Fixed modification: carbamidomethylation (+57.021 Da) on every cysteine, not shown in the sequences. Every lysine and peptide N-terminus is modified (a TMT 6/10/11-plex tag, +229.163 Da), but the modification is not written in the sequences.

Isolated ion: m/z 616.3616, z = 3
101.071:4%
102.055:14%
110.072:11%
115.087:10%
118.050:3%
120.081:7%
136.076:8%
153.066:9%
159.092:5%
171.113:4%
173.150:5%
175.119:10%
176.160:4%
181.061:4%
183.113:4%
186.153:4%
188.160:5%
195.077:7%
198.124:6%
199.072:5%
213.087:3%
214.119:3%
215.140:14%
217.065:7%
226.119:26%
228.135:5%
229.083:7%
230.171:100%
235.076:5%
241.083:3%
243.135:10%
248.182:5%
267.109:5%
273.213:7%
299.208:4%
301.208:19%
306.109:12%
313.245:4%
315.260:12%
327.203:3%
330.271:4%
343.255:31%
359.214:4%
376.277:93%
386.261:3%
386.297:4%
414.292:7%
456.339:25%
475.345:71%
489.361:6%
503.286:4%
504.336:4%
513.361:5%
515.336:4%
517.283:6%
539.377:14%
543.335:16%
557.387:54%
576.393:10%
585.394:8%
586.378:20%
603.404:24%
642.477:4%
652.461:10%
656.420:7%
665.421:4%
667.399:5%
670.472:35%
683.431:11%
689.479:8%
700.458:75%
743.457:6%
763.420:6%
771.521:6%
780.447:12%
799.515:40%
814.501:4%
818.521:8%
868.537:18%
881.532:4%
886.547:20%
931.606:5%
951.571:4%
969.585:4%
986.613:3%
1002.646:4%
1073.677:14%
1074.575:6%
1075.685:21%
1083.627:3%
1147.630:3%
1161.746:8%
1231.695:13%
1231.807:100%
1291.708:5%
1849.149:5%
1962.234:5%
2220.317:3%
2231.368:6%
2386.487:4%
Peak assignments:
376.277 → y(1) +K
475.345 → y(2) +V
603.404 → y(3) +Q
700.458 → y(4) +P
814.501 → y(5) +N
343.255 → b(1) +I
456.339 → b(2) +L
557.387 → b(3) +T
670.472 → b(4) +L
799.515 → b(5) +E
886.547 → b(6) +S
1147.630 → b(8) +M[+15.9949]N
585.394 → y(3)-H2O
586.378 → y(3)-NH3
683.431 → y(4)-NH3
539.377 → b(3)-H2O
652.461 → b(4)-H2O
868.537 → b(6)-H2O
969.585 → b(7)-CH4SO
1083.627 → b(8)-CH4SO
315.260 → a(1)
642.477 → a(4)
771.521 → a(5)
198.124 → int(PQ-CO)
215.140 → int(LT)
217.065 → int(SM[+15.9949]-H2O)
226.119 → int(PQ)
228.135 → int(QV)
235.076 → int(SM[+15.9949])
243.135 → int(LE)
101.071 → Imm-Q
102.055 → Imm-E
230.171 → tag ion
Assignment: ILTLESM[+15.9949]NPQVK (99%)
Formula: C76[13C]8H145N17[15N]2O24S; Calculated monoisotopic mass: 1846.0640 Da; Precursor error: -0.5 ppm; Share of listed intensity explained: 60%; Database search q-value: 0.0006; Source protein: Alanine aminotransferase 2 (GPT2, Q8TD30); Measured neutral mass: 1846.063 Da; Residues the ladder does not order: none

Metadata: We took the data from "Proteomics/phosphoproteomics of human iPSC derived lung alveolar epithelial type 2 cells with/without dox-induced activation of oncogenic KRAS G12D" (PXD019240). Organism(s): Homo sapiens. Recorded for this sample: strain: iPSC line with NKX2-1 GFP and SFTPC tdTomato reporters; material: iPSC-derived alveolar epithelial type 2 cells; genotype: doxycycline-inducible KRAS G12D in AAVS1; extract: whole proteome; tmt mix: doxycycline vs vehicle. The sample was digested using trypsin. Note that the instrument was Q Exactive HF-X. These are deconvoluted peaks, so an ion of higher charge, the precursor included, can appear at its 1+ m/z.